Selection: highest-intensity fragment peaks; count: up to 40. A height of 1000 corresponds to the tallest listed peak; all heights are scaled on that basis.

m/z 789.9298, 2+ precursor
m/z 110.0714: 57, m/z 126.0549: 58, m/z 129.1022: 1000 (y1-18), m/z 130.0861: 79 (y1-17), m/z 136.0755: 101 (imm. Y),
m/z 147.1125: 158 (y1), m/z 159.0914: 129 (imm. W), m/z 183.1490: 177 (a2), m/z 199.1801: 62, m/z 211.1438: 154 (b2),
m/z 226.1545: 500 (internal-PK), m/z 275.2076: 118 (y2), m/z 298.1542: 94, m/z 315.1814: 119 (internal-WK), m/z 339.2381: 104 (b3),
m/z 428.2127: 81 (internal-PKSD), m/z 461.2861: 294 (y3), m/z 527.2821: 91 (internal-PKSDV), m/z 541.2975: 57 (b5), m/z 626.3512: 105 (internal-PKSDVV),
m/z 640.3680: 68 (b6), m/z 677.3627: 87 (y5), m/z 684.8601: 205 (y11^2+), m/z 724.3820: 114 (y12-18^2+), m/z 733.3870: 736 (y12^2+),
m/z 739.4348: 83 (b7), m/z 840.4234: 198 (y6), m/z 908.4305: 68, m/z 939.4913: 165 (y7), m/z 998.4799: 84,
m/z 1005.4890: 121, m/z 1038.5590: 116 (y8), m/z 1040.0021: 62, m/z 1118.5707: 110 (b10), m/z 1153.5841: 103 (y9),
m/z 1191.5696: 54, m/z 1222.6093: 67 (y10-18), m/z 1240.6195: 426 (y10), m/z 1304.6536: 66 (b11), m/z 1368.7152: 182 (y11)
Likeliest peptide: IPKSDVVYTDWKK [99%]
Modified residues: none
Molecular formula: C74H115N17O21
Monoisotopic mass: 1577.8453 Da
Matched intensity: 90%
Precursor neutral mass: 1577.845 Da
Stretches of unproven order: T9-D10

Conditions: Source species: Homo sapiens. Recorded for this sample: material: urine; clinical group: healthy; extract: protein fraction (ultrafiltration retentate, digested); fraction: fraction 7-9; method: LC-MS/MS, Q Exactive. MS2 fragmentation method: HCD.